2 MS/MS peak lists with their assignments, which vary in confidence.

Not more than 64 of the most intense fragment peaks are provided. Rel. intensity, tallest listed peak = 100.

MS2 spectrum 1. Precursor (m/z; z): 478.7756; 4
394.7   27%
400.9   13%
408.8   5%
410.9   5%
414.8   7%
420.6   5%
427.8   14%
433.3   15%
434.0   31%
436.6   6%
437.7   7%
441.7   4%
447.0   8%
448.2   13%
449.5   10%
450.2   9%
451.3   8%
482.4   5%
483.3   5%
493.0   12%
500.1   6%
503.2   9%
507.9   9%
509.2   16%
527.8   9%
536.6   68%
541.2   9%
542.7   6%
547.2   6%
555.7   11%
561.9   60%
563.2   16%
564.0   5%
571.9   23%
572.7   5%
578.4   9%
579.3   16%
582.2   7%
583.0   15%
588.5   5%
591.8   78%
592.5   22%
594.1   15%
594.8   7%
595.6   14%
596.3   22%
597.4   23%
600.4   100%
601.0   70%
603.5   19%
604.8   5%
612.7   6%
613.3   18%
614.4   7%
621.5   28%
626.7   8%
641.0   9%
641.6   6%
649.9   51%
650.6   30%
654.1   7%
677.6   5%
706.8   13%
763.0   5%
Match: GTRLLLDAC[Carbamidomethyl]AGLGLLGRR (0.75)
Assignments: 649.9 [b13^2]; 536.6 [b10^2 or y10^2]

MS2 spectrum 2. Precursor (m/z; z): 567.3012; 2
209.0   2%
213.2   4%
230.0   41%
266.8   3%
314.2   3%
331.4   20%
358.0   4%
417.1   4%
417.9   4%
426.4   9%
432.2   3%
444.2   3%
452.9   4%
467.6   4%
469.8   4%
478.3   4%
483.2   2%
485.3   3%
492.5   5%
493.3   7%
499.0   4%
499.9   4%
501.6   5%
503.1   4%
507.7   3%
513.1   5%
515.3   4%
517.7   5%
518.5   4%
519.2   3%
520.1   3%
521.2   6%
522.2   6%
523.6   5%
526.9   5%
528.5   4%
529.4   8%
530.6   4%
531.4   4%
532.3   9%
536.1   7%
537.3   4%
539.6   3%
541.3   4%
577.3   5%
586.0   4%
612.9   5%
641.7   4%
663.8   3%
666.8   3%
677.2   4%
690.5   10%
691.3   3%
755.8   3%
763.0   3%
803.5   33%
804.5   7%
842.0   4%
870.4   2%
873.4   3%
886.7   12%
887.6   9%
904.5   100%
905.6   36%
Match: QTNIC[Carbamidomethyl]VSLAK (0.80)
Assignments: 331.4 [y3]; 904.5 [y8]; 230.0 [b2]; 803.5 [b7]; 886.7 [y8-18]; 213.2 [b2-17]; 804.5 [b7 13C]; 905.6 [y8 13C]

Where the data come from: Species sampled: Mus musculus. Recorded for this sample: strain: NIH 3T3; material: fibroblast cell lysate; extract: streptavidin pull-down of biotinylated proteins, SDS-PAGE gel slices. enzyme=trypsin. Expect fragment mass errors of up to 0.5 m/z.